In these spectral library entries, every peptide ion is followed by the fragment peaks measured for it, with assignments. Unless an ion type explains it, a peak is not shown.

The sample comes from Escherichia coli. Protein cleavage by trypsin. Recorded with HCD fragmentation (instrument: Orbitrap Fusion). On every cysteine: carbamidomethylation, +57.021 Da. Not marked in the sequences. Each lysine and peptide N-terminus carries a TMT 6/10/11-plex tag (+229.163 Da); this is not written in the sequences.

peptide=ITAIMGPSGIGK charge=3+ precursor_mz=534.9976
376.281 26 y1
433.303 100 y2
444.307 12 b2
487.350 8 a3
515.344 54 b3
546.387 16 y3
600.433 12 a4
603.408 28 y4
628.428 67 b4
672.429 5 y5-H2O
690.440 27 y5
759.468 26 b5
787.493 6 y6
816.490 38 b6
844.514 10 y7
Estimated probability: 0.99

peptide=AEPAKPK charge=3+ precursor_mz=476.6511
273.218 13 a1
301.213 29 b1
376.281 24 y1
402.261 21 a2
430.256 58 b2
473.334 93 y2
478.308 33 b5^2
499.848 100 y5^2
526.361 9 int(PAK)
555.363 9 y6-H2O^2
564.369 21 y6^2
598.346 9 b4
998.686 8 y5
Estimated probability: 0.99

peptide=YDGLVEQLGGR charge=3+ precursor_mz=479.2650
158.092 13 y1-NH3
175.119 20 y1
215.114 6 y2-NH3
232.140 5 y2
240.098 13 int(EQ-H2O)
258.108 6 int(EQ)
272.135 13 y3-NH3
289.162 47 y3
385.219 8 y4-NH3
402.245 40 y4
513.277 16 y5-NH3
530.304 32 y5
641.336 12 y6-H2O
659.346 40 y6
678.371 100 b4
749.444 6 a5
758.414 9 y7
777.439 26 b5
906.481 8 b6
Estimated probability: 0.99